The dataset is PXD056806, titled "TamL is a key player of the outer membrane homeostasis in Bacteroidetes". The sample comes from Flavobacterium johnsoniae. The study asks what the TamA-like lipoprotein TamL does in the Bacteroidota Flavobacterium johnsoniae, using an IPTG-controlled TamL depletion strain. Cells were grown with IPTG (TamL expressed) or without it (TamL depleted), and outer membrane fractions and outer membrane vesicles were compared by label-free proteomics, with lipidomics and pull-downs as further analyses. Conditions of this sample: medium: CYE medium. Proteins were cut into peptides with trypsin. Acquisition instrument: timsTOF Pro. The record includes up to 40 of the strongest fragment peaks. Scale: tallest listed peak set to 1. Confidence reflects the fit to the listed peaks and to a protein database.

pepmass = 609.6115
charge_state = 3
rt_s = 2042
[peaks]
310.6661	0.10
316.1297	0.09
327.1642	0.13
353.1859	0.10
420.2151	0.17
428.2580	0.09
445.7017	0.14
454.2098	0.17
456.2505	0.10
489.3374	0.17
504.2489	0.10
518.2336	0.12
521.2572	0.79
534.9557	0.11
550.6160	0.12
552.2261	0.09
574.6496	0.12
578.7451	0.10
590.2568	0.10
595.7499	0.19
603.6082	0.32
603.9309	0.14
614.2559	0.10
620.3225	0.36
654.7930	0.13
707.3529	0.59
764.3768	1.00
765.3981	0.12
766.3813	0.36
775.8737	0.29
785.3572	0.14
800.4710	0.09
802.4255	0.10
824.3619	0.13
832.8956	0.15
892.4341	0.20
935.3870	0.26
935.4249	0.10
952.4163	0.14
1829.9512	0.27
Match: YDSIHGDFQGSVTADSK, probable, 90%
PTMs: none; Elemental formula: C78H115N21O30; Monoisotopic mass: 1825.8119 Da; Precursor mass error: +0.4 ppm; Intensity explained: 48%; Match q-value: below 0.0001; From protein: Glyceraldehyde-3-phosphate dehydrogenase (SAMN05444388_102659, A0A1M5JR67); Protein positions: 183-199; Residues the ladder does not order: Y1-F8, T13-K17
Peak identities:
mz,ion
521.2572,y5
620.3225,y6 +V
310.6661,y6(2+)
707.3529,y7 +S
764.3768,y8 +G
892.4341,y9 +Q
935.3870,b8
552.2261,b10-17(2+)
603.6082,prec-18(3+)
603.9309,prec-17(3+)